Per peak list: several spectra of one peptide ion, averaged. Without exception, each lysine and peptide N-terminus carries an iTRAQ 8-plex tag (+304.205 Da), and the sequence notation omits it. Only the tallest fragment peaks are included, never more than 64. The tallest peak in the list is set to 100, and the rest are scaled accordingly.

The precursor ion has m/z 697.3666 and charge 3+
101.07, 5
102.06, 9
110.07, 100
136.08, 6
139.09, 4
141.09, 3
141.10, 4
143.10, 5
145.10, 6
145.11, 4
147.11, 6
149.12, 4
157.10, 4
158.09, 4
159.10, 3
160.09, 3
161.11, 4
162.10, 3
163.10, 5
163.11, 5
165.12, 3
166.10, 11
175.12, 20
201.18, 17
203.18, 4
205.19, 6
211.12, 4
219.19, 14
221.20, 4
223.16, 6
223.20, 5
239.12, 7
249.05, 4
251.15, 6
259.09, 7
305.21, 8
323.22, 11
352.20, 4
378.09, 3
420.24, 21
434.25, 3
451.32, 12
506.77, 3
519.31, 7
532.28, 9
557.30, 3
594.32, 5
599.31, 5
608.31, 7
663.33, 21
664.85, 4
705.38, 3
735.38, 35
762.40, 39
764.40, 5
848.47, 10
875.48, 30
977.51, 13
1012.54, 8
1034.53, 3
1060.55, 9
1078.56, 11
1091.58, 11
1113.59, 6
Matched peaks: 110.07: Imm-H; 762.40: y7; 735.38: b4; 875.48: y8; 663.33: y6; 420.24: b1; 175.12: y1; 977.51: b6; 1078.56: b7; 848.47: b5; 1060.55: b7-H2O; 102.06: Imm-E; 532.28: y5; 1012.54: y9; 305.21: cleaved tag; 519.31: b2; 239.12: int(TH); 608.31: b8(2+); 223.16: int(HL-CO); 251.15: int(HL); 1113.59: y10; 101.07: Imm-Q; 599.31: b8-H2O(2+); 211.12: int(TH-CO); 352.20: int(THL); 158.09: y1-NH3; 664.85: b9(2+); 705.38: b10-H2O(2+); 506.77: y9(2+); 557.30: y10(2+)
Sequences that fit: {"DVTDIETHLVMSQAAR": "near certain, 99%"}
Chemical formula: C81[13C]7H148N25[15N]O30S
Matched intensity: 68%
Species: Escherichia coli

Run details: Biological source: Escherichia coli. MS/MS fragmentation: HCD.